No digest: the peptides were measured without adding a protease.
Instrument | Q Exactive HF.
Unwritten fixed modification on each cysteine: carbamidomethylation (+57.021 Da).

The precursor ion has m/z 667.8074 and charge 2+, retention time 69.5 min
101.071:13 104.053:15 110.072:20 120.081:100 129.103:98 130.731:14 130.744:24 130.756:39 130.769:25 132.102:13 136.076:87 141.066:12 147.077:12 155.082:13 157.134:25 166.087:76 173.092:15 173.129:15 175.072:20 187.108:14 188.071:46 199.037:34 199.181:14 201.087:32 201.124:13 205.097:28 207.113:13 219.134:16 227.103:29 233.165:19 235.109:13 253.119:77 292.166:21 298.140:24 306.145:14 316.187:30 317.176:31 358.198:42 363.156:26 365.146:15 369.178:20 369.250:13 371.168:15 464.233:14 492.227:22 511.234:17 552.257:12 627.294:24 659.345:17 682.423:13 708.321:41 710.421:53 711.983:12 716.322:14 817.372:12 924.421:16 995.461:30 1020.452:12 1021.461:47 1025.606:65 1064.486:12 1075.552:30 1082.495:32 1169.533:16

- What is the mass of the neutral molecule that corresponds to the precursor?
  The calculation (m/z − 1.00728) × 2 returns 1333.600 Da.

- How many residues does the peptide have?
  Peptide length = 12 residues.

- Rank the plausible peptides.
  YKMGFPEAASSF [very high, 99%]

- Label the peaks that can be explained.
  m/z 104.053: imm M
m/z 120.081: imm F
m/z 136.076: imm Y
m/z 166.087: y1
m/z 235.109: y2-H2O
m/z 253.119: y2
m/z 292.166: b2
m/z 298.140: PEA internal
m/z 369.178: PEAA internal
m/z 464.233: KMGF internal
m/z 627.294: b5
m/z 708.321: y7
m/z 924.421: b8
m/z 995.461: b9
m/z 1064.486: b10-H2O
m/z 1082.495: b10
m/z 1169.533: b11

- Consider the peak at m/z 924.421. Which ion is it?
  m/z 924.421 represents b8, namely the first 8 residues (YKMGFPEA), charge 1+.

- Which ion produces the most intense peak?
  It is imm F at m/z 120.081: the immonium ion of phenylalanine.